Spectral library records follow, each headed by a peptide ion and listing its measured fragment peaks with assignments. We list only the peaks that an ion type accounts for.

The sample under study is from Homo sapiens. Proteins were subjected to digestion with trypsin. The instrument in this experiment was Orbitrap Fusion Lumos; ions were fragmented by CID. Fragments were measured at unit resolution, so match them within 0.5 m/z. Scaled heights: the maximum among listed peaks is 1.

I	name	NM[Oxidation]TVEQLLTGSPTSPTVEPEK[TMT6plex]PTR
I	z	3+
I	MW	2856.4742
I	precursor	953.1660
> 834.52 / 1.00 = y13^2
> 906.55 / 0.90 = y15^2
> 1013.66 / 0.60 = y17^2
> 878.07 / 0.58 = y14^2
> 1198.71 / 0.47 = y20^2
> 691.96 / 0.26 = y10^2
> 1298.81 / 0.20 = y22^2
> 1134.17 / 0.20 = y19^2
> 1070.17 / 0.18 = y18^2
> 1190.64 / 0.16 = b11
> 1248.16 / 0.14 = y21^2
> 832.49 / 0.12 = b7
> 735.48 / 0.12 = y11^2
> 1046.59 / 0.12 = b9
> 1172.64 / 0.11 = b11-H2O
> 897.71 / 0.11 = y15-H2O^2
> 543.40 / 0.10 = y7^2
> 478.86 / 0.09 = y6^2
> 1004.66 / 0.08 = y17-H2O^2
> 1103.65 / 0.08 = b10
> 1085.67 / 0.07 = y7
> 1028.62 / 0.07 = b9-H2O
> 1189.83 / 0.07 = y20-H2O^2
> 927.46 / 0.07 = b8-H2O
> 444.22 / 0.05 = b4-H2O
> 1382.85 / 0.05 = y10
> 815.39 / 0.04 = b7-NH3
> 1772.96 / 0.04 = b17
> 730.45 / 0.04 = y4
> 1289.87 / 0.04 = y22-H2O^2
> 1191.61 / 0.04 = b11 M+1
> 1047.59 / 0.04 = b9 M+1
$$$$
Conf.: 0.99

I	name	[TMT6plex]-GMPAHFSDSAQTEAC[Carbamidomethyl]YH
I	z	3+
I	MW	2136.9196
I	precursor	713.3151
> 537.05 / 1.00 = b8^2
> 362.41 / 0.85 = b5^2
> 586.37 / 0.74 = b4
> 679.65 / 0.54 = b11^2
> 436.01 / 0.49 = b6^2
> 479.46 / 0.49 = b7^2
> 795.30 / 0.48 = b13^2
> 580.58 / 0.47 = b9^2
> 780.35 / 0.38 = y6
> 571.51 / 0.36 = b9-H2O^2
> 550.27 / 0.31 = y4
> 1268.50 / 0.31 = y11
> 587.34 / 0.30 = b4 M+1
> 616.22 / 0.30 = b10^2
> 723.47 / 0.22 = b5
> 1066.51 / 0.21 = y9
> 979.41 / 0.21 = y8
> 891.42 / 0.20 = y7-NH3
> 908.47 / 0.19 = y7
> 730.70 / 0.17 = b12^2
> 980.43 / 0.16 = y8 M+1
> 777.21 / 0.14 = y13^2
> 699.49 / 0.14 = y12-H2O^2
> 551.28 / 0.12 = y4 M+1
> 724.46 / 0.11 = b5 M+1
> 830.34 / 0.11 = b14^2
> 1415.66 / 0.11 = y12
> 418.26 / 0.11 = b2
> 1181.52 / 0.11 = y10
> 319.15 / 0.09 = y2
$$$$
Conf.: 0.99

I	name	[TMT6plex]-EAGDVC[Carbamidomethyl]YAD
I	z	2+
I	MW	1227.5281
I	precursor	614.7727
> 1024.49 / 1.00 = b7
> 861.45 / 0.83 = b6
> 701.43 / 0.80 = b5
> 528.18 / 0.56 = y4
> 368.19 / 0.24 = y3
> 205.11 / 0.18 = y2
> 605.84 / 0.14 = parent-H2O^2
> 602.42 / 0.06 = b4
$$$$
Conf.: 0.99

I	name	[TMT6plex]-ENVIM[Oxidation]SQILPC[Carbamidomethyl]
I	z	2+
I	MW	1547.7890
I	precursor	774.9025
> 1273.83 / 1.00 = b9
> 276.12 / 0.30 = y2
> 1160.72 / 0.12 = b8
> 389.20 / 0.05 = y3
> 685.67 / 0.02 = b4
> 1047.62 / 0.02 = b7
> 657.51 / 0.02 = a4
> 832.54 / 0.02 = b5
$$$$
Conf.: 0.99